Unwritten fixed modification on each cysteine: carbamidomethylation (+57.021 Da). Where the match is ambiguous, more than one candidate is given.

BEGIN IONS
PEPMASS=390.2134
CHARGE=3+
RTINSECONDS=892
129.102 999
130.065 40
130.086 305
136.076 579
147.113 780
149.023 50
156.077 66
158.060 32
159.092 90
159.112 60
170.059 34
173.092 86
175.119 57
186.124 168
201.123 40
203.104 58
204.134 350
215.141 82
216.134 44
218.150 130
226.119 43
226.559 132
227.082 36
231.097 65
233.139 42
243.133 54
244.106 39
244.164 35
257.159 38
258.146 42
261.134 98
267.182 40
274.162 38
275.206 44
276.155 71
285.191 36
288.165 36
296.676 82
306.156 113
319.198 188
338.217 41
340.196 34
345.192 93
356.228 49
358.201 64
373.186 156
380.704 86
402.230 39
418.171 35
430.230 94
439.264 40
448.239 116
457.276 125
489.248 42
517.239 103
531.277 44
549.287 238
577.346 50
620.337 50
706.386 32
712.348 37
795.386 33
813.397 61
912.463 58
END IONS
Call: AGKVTYTETAK
Probability: 99%
PTMs: none | Monoisotopic mass: 1167.6136 Da | Mass error: +4.1 ppm | Cleavages seen: 8 of 10 | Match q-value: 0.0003 | From protein: Formate--tetrahydrofolate ligase (fhs, H9UD42) | Residues: 457-467 | Protein's organism: Fervidobacterium pennivorans
Assigned peaks:
129.10 → y1-H2O
130.09 → y1-NH3
136.08 → imm(Y)
147.11 → y1
173.09 → int(TA)
186.12 → int(GK)
201.12 → y2-NH3
203.10 → int(TE-CO)
218.15 → y2
231.10 → int(TE)
257.16 → b3
285.19 → int(GKV)
319.20 → y3
338.22 → b4-H2O
356.23 → b4
430.23 → y4-H2O
439.26 → b5-H2O
448.24 → y4
457.28 → b5
531.28 → y5-H2O
549.29 → y5
620.34 → b6
712.35 → y6
795.39 → y7-H2O
813.40 → y7
912.46 → y8

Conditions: organism=Fervidobacterium pennivorans DSM 9078. Sample details: strain: DSM 9078; genome: CP003260. Peptides were generated by digestion with trypsin. Instrument of acquisition: Orbitrap Exploris 480.